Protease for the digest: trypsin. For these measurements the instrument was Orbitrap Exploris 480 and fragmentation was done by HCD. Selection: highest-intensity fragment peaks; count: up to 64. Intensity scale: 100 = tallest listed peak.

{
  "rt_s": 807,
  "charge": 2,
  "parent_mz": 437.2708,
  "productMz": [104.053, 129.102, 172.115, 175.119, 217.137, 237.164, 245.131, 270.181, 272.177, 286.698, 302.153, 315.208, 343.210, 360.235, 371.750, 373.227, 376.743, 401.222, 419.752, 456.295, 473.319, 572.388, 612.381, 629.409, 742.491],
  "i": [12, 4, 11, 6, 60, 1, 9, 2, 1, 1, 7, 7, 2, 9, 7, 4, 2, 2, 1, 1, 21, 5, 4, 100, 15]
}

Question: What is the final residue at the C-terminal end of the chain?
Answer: R, arginine.

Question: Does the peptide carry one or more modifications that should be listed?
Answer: No, nothing to report.

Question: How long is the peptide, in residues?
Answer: A total of 8 residues.

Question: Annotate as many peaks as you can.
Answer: 629.409 [y6], 217.137 [a2], 473.319 [y4], 742.491 [y7], 104.053 [imm. M], 245.131 [b2], 360.235 [y3], 315.208 [y6(2+)], 371.750 [y7(2+)], 302.153 [b3], 175.119 [y1], 572.388 [y5], 612.381 [y6-NH3], 373.227 [a4], 401.222 [b4], 343.210 [y3-NH3], 270.181 [IGV internal], 456.295 [y4-NH3], 237.164 [y4(2+)], 286.698 [y5(2+)]

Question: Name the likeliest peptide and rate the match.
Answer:
#1 MIGVIGKR - very high

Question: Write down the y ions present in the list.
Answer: y1, y3, y4, y5, y6 and y7.